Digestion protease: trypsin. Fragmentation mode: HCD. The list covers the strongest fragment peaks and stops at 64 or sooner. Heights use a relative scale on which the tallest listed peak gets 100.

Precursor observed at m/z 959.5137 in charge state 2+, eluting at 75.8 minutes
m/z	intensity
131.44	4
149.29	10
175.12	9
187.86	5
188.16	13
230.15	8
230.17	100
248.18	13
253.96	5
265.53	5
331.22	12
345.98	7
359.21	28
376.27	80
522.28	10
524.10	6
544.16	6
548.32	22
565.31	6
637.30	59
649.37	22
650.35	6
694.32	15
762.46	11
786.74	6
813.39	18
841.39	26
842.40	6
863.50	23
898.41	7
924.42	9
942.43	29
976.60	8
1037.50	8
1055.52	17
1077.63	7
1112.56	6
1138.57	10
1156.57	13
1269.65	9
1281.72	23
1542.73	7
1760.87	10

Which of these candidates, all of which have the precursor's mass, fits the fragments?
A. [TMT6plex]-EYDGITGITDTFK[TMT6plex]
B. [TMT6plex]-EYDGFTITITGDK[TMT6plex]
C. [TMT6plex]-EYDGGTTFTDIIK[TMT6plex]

B. Matched b and y ions: 7 for A, 17 for B and 7 for C.

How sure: 99%
Assigned peaks:
376.27 y1
548.32 y3
649.37 y4
762.46 y5
863.50 y6
1077.63 y8
1281.72 y10
359.21 b1
522.28 b2
637.30 b3
694.32 b4
841.39 b5
942.43 b6
1055.52 b7
1156.57 b8
1269.65 b9
1542.73 b12
924.42 b6-18
1037.50 b7-18
1138.57 b8-18
331.22 a1
230.17 cleaved tag